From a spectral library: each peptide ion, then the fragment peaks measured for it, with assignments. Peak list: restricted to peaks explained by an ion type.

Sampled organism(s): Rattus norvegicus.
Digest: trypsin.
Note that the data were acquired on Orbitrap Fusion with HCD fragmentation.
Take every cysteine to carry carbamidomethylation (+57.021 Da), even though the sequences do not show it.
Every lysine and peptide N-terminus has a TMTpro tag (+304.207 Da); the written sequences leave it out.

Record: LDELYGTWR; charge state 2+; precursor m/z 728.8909
```text
> 136.08 18 immonium Y
> 159.09 40 immonium W
> 175.12 74 y1
> 305.21 33 intact tag
> 344.17 33 y2-NH3
> 361.20 10 y2
> 390.30 16 a1
> 418.30 26 b1
> 519.27 20 y4
> 533.33 35 b2
> 634.37 11 a3
> 662.37 27 b3
> 682.33 11 y5
> 775.45 39 b4
> 795.41 40 y6
> 924.46 100 y7
> 995.54 17 b6
> 1039.48 18 y8
```
Match confidence: secure, 99%

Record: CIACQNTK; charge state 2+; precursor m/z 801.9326
```text
> 305.21 40 intact tag
> 437.25 24 a1
> 451.32 51 y1
> 465.24 100 b1
> 550.33 20 a2
> 552.37 34 y2
> 578.33 52 b2
> 649.37 52 b3
> 666.41 37 y3
> 777.44 9 y4-NH3
> 781.40 15 a4
> 793.42 19 parent-NH3++
> 794.47 18 y4
> 809.40 29 b4
> 909.46 10 a5
> 937.46 24 b5
> 954.50 28 y5
> 1025.54 29 y6
> 1051.50 24 b6
> 1138.62 17 y7
> 1152.55 11 b7
```
Match confidence: secure, 99%